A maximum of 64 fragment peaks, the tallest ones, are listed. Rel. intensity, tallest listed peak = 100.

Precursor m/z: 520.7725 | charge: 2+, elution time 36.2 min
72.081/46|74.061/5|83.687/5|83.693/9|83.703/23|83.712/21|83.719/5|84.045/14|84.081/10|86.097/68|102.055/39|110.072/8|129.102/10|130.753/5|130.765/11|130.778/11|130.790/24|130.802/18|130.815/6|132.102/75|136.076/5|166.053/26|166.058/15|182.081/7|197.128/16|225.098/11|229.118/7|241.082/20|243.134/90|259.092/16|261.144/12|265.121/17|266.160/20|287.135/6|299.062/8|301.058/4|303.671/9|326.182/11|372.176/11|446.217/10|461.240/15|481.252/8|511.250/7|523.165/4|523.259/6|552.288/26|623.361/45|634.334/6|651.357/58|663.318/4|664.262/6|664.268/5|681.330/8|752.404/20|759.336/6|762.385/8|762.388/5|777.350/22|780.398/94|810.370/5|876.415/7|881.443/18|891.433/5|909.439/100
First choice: KHSQAVEEL
Probability correct: 99%
Next best: -
Mods: none; Molecular formula: C44H73N13O16; Error: +0.6 ppm; Intensity explained: 70%; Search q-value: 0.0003; From protein: Myosin-9 (MYH9, P35579); Location: 1193-1201; Protein's organism: Homo sapiens; Precursor neutral mass: 1039.530 Da; Residues the ladder does not order: K1-H2, S3-Q4
Labelled peaks: 909.44 -> b8; 780.40 -> b7; 243.13 -> y2-18; 132.10 -> y1; 86.10 -> imm. L/I; 651.36 -> b6; 72.08 -> imm. V; 623.36 -> a6; 102.06 -> imm. E; 552.29 -> b5; 266.16 -> b2; 241.08 -> int(EE-18); 752.40 -> a7; 881.44 -> a8; 259.09 -> int(EE); 84.05 -> imm. E-18; 261.14 -> y2; 372.18 -> y3-18; 326.18 -> b6^2; 225.10 -> int(HS); 84.08 -> imm. K-17; 446.22 -> b8-18^2; 110.07 -> imm. H; 481.25 -> b4; 229.12 -> int(VE); 634.33 -> b6-17; 287.14 -> int(SQA); 762.39 -> b7-18; 891.43 -> b8-18

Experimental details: Species sampled: Homo sapiens. Conditions of this sample: material: lung tumor tissue; clinical group: non-small cell lung carcinoma; extract: MHC class I immunoprecipitation (W6/32), eluted peptides. No protease was used to prepare these peptides. The mass spectrometer was orbitrap.